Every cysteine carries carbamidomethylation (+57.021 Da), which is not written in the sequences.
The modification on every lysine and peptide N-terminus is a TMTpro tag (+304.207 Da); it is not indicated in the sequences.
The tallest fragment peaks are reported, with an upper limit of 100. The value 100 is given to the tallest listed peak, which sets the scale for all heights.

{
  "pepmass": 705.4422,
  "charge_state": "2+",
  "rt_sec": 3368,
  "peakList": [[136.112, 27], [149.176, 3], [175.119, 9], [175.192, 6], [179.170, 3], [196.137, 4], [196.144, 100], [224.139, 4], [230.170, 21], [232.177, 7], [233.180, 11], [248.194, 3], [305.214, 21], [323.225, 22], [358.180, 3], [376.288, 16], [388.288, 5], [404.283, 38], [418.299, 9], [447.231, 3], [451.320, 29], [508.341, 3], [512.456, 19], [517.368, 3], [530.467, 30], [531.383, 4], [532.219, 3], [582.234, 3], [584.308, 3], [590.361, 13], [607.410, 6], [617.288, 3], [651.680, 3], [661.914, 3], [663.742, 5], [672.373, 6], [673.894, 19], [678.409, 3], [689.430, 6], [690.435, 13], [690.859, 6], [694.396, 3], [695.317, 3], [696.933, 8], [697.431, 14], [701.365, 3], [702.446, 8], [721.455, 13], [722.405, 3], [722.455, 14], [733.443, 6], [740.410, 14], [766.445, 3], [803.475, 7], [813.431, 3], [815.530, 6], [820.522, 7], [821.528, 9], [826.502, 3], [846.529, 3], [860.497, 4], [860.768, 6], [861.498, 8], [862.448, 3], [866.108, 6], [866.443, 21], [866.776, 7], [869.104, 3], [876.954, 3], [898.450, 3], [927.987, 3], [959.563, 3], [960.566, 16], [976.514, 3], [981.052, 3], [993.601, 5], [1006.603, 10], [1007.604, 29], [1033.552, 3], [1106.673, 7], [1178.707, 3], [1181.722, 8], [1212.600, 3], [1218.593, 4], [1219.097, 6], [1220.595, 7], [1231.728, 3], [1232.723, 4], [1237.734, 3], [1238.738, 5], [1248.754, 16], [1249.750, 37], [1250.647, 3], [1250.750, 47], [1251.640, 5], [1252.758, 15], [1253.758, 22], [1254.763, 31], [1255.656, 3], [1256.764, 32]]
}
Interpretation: VWVNGVK (0.99)
Modified residues: only the fixed ones; Calculated mass: 1408.8688 Da; Precursor error: +0.8 ppm; Share of listed intensity explained: 18%; Bonds covered: 6 of 6; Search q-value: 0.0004; Observed mass: 1408.870 Da; Residues whose order the peaks leave open: none
Fragment annotation:
  305.214 tag ion
  376.288 a1
  404.283 b1
  451.320 y1
  590.361 b2
  607.410 y3
  689.430 b3
  696.933 prec-NH3++
  721.455 y4
  803.475 b4
  820.522 y5
  860.497 b5
  959.563 b6
  1006.603 y6

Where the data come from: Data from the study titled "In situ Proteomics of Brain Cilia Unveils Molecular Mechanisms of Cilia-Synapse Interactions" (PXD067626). Taxon: Mus musculus. Recorded for this sample: extract: streptavidin-enriched biotinylated proteins; fraction: fraction 11. Enzyme used for proteolysis: trypsin. Dissociation method: HCD.